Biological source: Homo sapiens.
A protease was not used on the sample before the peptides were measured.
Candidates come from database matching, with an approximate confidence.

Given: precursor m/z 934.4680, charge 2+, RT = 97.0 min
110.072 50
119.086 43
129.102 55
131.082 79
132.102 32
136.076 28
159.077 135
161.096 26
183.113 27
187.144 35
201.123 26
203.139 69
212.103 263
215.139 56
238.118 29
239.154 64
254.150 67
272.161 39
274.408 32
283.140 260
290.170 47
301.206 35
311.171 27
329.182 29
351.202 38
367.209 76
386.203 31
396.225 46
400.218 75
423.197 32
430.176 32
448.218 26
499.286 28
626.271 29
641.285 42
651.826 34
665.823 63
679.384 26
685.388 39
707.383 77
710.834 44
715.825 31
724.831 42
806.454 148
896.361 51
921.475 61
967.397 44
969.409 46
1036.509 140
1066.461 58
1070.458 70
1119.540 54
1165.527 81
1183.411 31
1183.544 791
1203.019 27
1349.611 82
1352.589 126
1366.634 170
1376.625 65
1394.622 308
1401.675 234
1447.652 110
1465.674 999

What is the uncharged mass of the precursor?
The m/z less the proton mass (1.00728), all multiplied by 2, is 1866.921 Da.

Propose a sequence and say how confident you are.
LTNAVAHVDDM[Oxidation]PNALSAL (0.99)

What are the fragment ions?
Imm-H 110.072 | int(SA-CO) 131.082 | y1 132.102 | int(SA) 159.077 | int(LS-H2O) 183.113 | a2 187.144 | int(LS) 201.123 | y2 203.139 | int(PN) 212.103 | b2 215.139 | y3-H2O 272.161 | int(PNA) 283.140 | y3 290.170 | b3-H2O 311.171 | b3 329.182 | int(TNAV) 386.203 | int(PNAL) 396.225 | b4 400.218 | int(AHVD) 423.197 | int(M[Oxidation]PNA) 430.176 | b5 499.286 | y12-NH3²⁺ 641.285 | a7 679.384 | y7 685.388 | b7 707.383 | b14-NH3²⁺ 724.831 | b8 806.454 | b9 921.475 | b10 1036.509 | b11-CH4SO 1119.540 | b11-H2O 1165.527 | b11 1183.544 | a13 1366.634 | b13-H2O 1376.625 | b13 1394.622 | b14-CH4SO 1401.675 | b14-H2O 1447.652 | b14 1465.674

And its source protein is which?
Hemoglobin subunit alpha (HBA1, P69905), residues 67 to 84.

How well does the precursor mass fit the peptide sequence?
The theoretical m/z is 934.4646, which gives an error of +3.7 ppm.